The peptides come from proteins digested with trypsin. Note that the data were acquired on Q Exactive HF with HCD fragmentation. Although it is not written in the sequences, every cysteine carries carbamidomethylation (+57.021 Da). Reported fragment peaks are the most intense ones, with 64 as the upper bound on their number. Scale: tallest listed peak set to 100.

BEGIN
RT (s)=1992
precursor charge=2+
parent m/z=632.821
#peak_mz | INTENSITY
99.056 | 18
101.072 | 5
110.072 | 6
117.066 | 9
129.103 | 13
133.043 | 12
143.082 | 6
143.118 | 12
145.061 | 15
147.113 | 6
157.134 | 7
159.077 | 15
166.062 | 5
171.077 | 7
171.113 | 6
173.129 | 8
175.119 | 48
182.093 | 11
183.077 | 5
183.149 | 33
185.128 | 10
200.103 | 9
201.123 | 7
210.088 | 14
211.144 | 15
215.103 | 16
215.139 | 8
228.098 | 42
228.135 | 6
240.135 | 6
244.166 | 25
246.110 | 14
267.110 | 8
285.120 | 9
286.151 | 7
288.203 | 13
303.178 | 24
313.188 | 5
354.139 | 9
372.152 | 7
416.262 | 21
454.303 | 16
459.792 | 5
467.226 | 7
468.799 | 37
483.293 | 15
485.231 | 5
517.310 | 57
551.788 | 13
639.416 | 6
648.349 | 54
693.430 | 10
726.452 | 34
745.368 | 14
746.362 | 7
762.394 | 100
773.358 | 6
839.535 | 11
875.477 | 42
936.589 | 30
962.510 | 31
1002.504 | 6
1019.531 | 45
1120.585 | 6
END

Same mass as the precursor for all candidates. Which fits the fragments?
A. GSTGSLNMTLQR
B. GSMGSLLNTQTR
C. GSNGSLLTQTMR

Answer: A

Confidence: 99%
Fragment annotation:
| m/z | ion |
|---|---|
| 762.394 | y6 |
| 517.310 | y4 |
| 648.349 | y5 |
| 175.119 | y1 |
| 1019.531 | y9 |
| 228.098 | b3-H2O |
| 875.477 | y7 |
| 962.510 | y8 |
| 303.178 | y2 |
| 416.262 | y3 |
| 145.061 | b2 |
| 159.077 | internal-TG |
| 246.110 | b3 |
| 745.368 | y6-NH3 |
| 551.788 | y10-H2O^2 |
| 117.066 | a2 |
| 285.120 | b4-H2O |
| 173.129 | internal-SL-CO |
| 215.139 | internal-TL |
| 286.151 | y2-NH3 |
| 372.152 | b5-H2O |
| 201.123 | internal-SL |
| 1120.585 | y10 |
| 228.135 | internal-LN |
| 1002.504 | y9-NH3 |
| 485.231 | b6-H2O |
| 101.072 | immonium Q |